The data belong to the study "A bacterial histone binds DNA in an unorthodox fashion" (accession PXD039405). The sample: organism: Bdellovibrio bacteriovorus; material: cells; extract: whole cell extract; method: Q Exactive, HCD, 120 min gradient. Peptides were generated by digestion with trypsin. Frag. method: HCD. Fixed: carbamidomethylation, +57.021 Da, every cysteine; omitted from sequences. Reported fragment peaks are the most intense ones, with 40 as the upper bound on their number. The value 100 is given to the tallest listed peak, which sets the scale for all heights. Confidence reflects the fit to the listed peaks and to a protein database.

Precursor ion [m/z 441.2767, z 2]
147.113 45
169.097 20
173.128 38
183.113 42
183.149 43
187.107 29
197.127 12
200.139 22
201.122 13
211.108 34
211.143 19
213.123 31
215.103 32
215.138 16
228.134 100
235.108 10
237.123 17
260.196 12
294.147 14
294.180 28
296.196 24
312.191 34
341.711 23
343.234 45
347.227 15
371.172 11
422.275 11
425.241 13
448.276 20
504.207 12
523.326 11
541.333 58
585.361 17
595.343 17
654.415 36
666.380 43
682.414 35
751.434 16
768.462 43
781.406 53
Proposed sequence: LNITPPVK (prob. 99%)
Modifications: none
Chemical formula: C41H72N10O11
Calculated mass: 880.5382 Da
Mass error: +0.7 ppm
Intensity explained: 44%
Backbone bonds with an ion: 5 of 7
Protein: Cell morphology protein (Bd2392, Q6MKJ6)
Protein positions: 220-227
Stretches of unproven order: T4-P5, P6-V7
Peak assignments:
m/z 147.113: y1
m/z 200.139: a2
m/z 211.108: b2-NH3
m/z 228.134: b2
m/z 294.180: int(PPV)
m/z 312.191: int(ITP)
m/z 343.234: y3
m/z 422.275: y4-H2O
m/z 425.241: b4-NH3
m/z 523.326: y5-H2O
m/z 541.333: y5
m/z 654.415: y6
m/z 751.434: y7-NH3
m/z 768.462: y7